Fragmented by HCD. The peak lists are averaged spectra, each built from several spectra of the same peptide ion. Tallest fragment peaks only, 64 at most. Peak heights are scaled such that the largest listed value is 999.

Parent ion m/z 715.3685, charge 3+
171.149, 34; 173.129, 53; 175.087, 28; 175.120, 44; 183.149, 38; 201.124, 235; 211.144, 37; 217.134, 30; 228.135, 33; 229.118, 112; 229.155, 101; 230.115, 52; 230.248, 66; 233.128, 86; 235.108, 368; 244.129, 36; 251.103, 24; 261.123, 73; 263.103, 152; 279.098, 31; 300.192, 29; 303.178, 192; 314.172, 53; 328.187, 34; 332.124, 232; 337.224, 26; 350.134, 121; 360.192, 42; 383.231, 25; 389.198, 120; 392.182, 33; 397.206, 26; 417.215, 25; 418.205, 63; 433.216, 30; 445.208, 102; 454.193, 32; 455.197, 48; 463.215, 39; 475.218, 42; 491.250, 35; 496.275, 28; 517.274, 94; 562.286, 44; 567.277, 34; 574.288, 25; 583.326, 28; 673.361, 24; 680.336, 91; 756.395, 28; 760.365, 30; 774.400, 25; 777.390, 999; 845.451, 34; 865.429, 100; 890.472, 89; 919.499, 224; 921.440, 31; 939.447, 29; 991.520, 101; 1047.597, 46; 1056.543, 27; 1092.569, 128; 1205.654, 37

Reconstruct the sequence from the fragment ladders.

From precursor m/z 715.3685 and charge 3+, the neutral mass comes to 2143.084 Da.

Here is the y series, read from the C-terminus and starting from water plus a proton (19.018):
y1 175.120: +156.102 = R
y 303.178: +128.058 = a mass that would fit Q, or A + G
y 418.205: +115.027 = D
y 517.274: +99.069 = V
y 680.336: +163.062 = Y
y 777.390: +97.054 = P
y 890.472: +113.082 = L/I
y 991.520: +101.048 = T
y 1092.569: +101.049 = T
y 1205.654: +113.085 = L/I
Gap between the last y ion and the whole peptide (MH+): 938.44 = a gap, not read here

Reading the b ions from the N-terminus, with a proton (1.007) as the start:
b2 263.103: +262.096 = a mass that would fit D + F, or M + M
b3 350.134: +87.031 = S
b4 463.215: +113.081 = L/I
b5 562.286: +99.071 = V
b 939.447: +377.161 = a gap, not read here

Sequence with mass gaps: <262.096>SLV<377.161>LTTLPYVD<128.058>R. Any L could be I.

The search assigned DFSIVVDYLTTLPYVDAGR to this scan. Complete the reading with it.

262.096 Da is DF, whose residues add up to 262.095.
377.161 Da is VDY, whose residues add up to 377.159.
128.058 Da is AG, whose residues add up to 128.059.
The peptide's calculated mass is 2143.084 Da.

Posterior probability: 99%
What each peak is: y1 at 175.120, y3 at 303.178, y4 at 418.205, y5 at 517.274, y6 at 680.336, y7 at 777.390, y7(2+) at 389.198, y8 at 890.472, y9 at 991.520, y10 at 1092.569, y11 at 1205.654, b2 at 263.103, b3 at 350.134, b4 at 463.215, b5 at 562.286, b8 at 939.447, y7-NH3 at 760.365, b3-H2O at 332.124, b4-H2O at 445.208, b8-H2O at 921.440, a2 at 235.108, internal SI-CO at 173.129, internal LP-CO at 183.149, internal SI at 201.124, internal LP at 211.144, internal PY-CO at 233.128, internal DY-CO at 251.103, internal PY at 261.123, internal DY at 279.098, internal SIV at 300.192, internal VVD at 314.172, internal PYV at 360.192, internal DYL at 392.182, internal PYVD at 475.218, internal VDYL at 491.250